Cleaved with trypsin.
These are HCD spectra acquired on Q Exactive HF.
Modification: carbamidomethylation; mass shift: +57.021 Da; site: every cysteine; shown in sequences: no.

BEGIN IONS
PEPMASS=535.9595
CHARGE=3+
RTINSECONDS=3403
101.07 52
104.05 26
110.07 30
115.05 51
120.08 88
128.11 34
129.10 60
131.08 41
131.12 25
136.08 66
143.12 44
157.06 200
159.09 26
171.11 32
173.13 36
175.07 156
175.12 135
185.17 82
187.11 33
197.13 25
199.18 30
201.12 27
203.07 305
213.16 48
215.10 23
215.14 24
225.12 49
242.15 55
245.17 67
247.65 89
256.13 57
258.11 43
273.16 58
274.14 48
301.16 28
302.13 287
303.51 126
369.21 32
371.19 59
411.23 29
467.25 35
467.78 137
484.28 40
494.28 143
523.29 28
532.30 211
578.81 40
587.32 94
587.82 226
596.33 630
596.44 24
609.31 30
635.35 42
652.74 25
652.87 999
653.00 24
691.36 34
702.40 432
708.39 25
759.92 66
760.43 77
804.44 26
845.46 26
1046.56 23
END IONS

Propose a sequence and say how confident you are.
{"SDVLQELIVDYRR": "high"}

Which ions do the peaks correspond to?
m/z 101.07: imm. Q
m/z 136.08: imm. Y
m/z 175.07: a2
m/z 175.12: y1
m/z 185.17: int VL-CO
m/z 187.11: int DV-CO
m/z 203.07: b2
m/z 213.16: int VL
m/z 215.10: int DV
m/z 242.15: int LQ
m/z 247.65: y3^2+
m/z 258.11: int QE
m/z 274.14: a3
m/z 302.13: b3
m/z 371.19: int LQE
m/z 411.23: y6^2+
m/z 467.78: y7^2+
m/z 484.28: int LQEL
m/z 494.28: y3
m/z 523.29: y8-H2O^2+
m/z 532.30: y8^2+
m/z 587.32: y9-H2O^2+
m/z 587.82: y9-NH3^2+
m/z 596.33: y9^2+
m/z 609.31: y4
m/z 652.87: y10^2+
m/z 691.36: y5-NH3
m/z 702.40: y11^2+
m/z 708.39: y5
m/z 759.92: y12^2+
m/z 804.44: y6-NH3
m/z 1046.56: y8-NH3

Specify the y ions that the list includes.
y1, y3, y4, y5, y6, y7, y8, y9, y10, y11 and y12.

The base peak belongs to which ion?
The m/z 652.87 peak is y10^2+, meaning the last 10 residues (LQELIVDYRR), charge 2+.

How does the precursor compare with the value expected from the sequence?
With a calculated m/z of 535.9580, the error comes to +2.8 ppm.